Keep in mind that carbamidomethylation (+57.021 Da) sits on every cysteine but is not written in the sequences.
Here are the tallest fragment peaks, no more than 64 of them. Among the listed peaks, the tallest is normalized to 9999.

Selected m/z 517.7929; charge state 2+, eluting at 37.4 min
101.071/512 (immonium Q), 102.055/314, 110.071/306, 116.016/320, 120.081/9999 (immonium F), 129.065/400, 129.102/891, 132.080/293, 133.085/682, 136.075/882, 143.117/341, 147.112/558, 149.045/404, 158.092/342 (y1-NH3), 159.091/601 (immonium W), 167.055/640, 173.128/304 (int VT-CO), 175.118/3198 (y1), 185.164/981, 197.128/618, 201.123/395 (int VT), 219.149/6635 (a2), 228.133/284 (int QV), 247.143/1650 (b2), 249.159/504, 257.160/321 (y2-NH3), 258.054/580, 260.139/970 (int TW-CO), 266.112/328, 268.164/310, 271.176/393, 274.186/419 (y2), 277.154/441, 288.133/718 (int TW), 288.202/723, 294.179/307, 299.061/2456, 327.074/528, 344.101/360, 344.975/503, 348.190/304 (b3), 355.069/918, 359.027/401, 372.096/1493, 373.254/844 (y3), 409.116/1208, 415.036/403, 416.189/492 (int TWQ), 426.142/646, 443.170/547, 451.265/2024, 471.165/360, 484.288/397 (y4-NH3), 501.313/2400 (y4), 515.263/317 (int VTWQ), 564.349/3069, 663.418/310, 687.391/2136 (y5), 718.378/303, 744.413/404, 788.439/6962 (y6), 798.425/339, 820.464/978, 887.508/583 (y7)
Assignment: FVTWQVVR (99%)
Modified residues: none | Calculated monoisotopic mass: 1033.5709 Da | Error: +0.3 ppm | Cleavages seen: 7 of 7 | From protein: General transcription factor 3C polypeptide 1 (GTF3C1, Q12789) | Species: Homo sapiens | Neutral mass: 1033.571 Da

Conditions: Sampled organism(s): Homo sapiens. Conditions of this sample: run type: fraction series; strain: HCCLM3; material: cells; health: hepatocellular carcinoma; method: Q Exactive, data-dependent LC-MS/MS. The experiment used HCD for fragmentation.